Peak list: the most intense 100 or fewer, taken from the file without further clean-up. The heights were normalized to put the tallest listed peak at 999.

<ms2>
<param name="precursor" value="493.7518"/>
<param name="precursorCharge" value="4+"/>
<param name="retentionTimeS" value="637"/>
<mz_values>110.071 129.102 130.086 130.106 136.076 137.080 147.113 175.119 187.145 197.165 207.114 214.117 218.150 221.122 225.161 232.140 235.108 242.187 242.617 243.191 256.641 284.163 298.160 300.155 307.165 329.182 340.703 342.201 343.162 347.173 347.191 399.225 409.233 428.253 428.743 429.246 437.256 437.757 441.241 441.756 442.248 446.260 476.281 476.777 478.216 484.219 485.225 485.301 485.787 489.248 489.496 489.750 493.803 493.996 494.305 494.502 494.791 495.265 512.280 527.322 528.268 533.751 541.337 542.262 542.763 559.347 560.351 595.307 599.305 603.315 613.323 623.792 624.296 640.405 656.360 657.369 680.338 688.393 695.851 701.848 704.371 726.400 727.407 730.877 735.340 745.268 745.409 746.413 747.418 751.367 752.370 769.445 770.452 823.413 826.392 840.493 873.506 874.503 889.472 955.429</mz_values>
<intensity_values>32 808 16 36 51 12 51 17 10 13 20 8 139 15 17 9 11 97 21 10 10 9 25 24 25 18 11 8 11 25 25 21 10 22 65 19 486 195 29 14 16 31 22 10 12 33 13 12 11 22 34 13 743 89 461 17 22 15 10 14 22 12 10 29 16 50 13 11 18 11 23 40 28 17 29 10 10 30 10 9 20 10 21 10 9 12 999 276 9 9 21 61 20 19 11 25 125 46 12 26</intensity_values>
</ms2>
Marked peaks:
imm. H: 110.071
imm. Y: 136.076
imm. Y isotope: 137.080
y1: 175.119
b3++: 221.122
y4++: 242.617
b4++: 256.641
b5-H2O++: 298.160
b5++: 307.165
y3: 347.173
b3: 441.241
b3 isotope: 442.248
y8++: 478.216
prec-H2O++++: 489.248
prec-NH3++++: 489.496
prec-NH3++++ isotope: 489.750
b4: 512.280
y9-NH3++: 533.751
y9++: 542.262
y9++ isotope: 542.763
b5-H2O: 595.307
b5: 613.323
y10++: 623.792
y10++ isotope: 624.296
y11++: 680.338
b6: 726.400
y7: 826.392
b7: 889.472
y8: 955.429
Putative IDs:
- RFHATIYKEENVHGDR [fairly confident]
Modified residues: none; Monoisotopic mass: 1970.9711 Da; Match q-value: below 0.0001; Organism: Cellulophaga lytica; Order not shown by the fragments: R1-H3, E10-V12, G14-D15
Another precursor seems to contribute: IKGELVEAK (2+), giving y1 147.113, y2 218.150, b2 242.187, y3 347.191, b4 428.253, y4 446.260, b5 541.337, y5 559.347, b6 640.405, y6 688.393, y7 745.409, b7 769.445, y8 873.506

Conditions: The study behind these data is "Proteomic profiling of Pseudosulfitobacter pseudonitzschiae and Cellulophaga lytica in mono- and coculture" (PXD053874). Species in the dataset: Cellulophaga lytica and Pseudosulfitobacter pseudonitzschiae. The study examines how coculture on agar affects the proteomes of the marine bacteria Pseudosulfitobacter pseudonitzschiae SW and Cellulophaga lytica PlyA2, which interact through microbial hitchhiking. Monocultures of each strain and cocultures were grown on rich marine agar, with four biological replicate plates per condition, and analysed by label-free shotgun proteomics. Conditions of this sample: material: cells from agar colonies; medium: RMAR agar (1.2% agar). Protease for the digest: trypsin. The instrument in this experiment was Orbitrap Exploris 480; ions were fragmented by HCD.